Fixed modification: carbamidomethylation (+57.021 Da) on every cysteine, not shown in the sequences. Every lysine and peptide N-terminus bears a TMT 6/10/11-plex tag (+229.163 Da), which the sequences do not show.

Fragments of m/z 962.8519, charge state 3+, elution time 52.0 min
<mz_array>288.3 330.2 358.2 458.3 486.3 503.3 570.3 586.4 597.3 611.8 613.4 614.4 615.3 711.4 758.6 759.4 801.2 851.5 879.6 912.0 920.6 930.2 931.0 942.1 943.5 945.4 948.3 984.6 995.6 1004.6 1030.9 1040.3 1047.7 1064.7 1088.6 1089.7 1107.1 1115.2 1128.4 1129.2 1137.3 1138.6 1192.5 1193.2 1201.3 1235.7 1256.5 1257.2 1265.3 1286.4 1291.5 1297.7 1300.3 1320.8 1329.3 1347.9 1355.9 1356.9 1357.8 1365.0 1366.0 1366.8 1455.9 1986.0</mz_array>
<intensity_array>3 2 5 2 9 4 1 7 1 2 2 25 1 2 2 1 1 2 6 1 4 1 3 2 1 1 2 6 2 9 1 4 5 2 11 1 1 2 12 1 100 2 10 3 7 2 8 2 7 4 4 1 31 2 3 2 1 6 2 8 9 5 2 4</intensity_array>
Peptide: QQQPPAPAPAAQGTSSRPQASALELR, 0.99
PTMs: only the fixed ones; Chemical formula: C120[13C]4H205N38[15N]O40; Error: +1.0 ppm; Matched intensity: 74%; Bond coverage: 11 of 25; Protein match: Sterol regulatory element-binding protein 1 (SREBF1, P36956); Taxon: Homo sapiens
Fragment annotation: 288.3 [y2]; 984.6 [y9]; 920.6 [y18(2+)]; 1004.6 [y20(2+)]; 1040.3 [y21(2+)]; 1088.6 [y22(2+)]; 1137.3 [y23(2+)]; 758.6 [y23(3+)]; 1201.3 [y24(2+)]; 1265.3 [y25(2+)]; 358.2 [b1]; 486.3 [b2]; 614.4 [b3]; 711.4 [b4]; 879.6 [b6]; 1047.7 [b8]; 1235.7 [b23(2+)]; 1300.3 [b24(2+)]; 1356.9 [b25(2+)]; 995.6 [y20-H2O(2+)]; 1128.4 [y23-H2O(2+)]; 1347.9 [b25-H2O(2+)]; 586.4 [a3]; 1192.5 [y24-H2O(2+) or y24-NH3(2+)]; 615.3 [b3+i]

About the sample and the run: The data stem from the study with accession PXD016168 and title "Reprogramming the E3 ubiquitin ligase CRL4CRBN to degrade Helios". This one is from Homo sapiens. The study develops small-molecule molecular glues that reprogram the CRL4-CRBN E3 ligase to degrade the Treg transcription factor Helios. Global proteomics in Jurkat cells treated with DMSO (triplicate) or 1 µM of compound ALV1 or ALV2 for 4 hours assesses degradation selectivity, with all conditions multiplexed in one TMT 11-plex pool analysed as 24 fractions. Sample conditions: run type: fraction series; strain: Jurkat; material: cells; health: T-cell acute lymphoblastic leukemia cell line; time: 4 hours; tmt channels: vehicle (DMSO) x3, ALV1 1 µM, ALV2 1 µM; fraction: 8. Proteolytic enzyme: trypsin. The mass spectrometer used was Orbitrap Fusion Lumos, with CID as the fragmentation method. Fragment m/z values are accurate only to about 0.5.